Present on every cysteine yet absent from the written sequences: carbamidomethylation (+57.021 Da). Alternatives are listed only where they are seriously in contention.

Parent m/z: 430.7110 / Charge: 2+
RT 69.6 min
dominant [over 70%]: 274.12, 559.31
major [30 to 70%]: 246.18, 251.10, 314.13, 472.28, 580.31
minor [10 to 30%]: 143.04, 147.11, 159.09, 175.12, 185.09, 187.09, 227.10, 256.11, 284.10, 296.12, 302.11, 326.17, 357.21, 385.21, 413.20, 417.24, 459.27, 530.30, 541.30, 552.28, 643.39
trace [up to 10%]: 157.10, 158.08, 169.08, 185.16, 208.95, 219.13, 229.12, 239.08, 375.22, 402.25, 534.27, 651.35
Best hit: DWSPEVK 99%
Modified residues: none; Precursor error: -0.2 ppm; Explained intensity: 62%; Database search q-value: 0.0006; Measured neutral mass: 859.407 Da; Residues the ladder does not order: D1-W2
Fragment matches: y1 = 147.11, internal-SP-CO = 157.10, imm(W) = 159.09, internal-SP = 185.09, internal-PE = 227.10, internal-EV = 229.12, y2 = 246.18, a2 = 274.12, b2-H2O = 284.10, internal-SPE-H2O = 296.12, b2 = 302.11, internal-SPE = 314.13, internal-PEV = 326.17, y3-H2O = 357.21, y3 = 375.22, internal-SPEV = 413.20, y4 = 472.28, y5-H2O = 541.30, y5 = 559.31

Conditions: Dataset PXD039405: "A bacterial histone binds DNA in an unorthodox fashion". Sample conditions: organism: Bdellovibrio bacteriovorus; material: cells; extract: whole cell extract; method: Q Exactive, HCD, 120 min gradient. Peptides were generated by digestion with trypsin. Precursor fragmentation: HCD.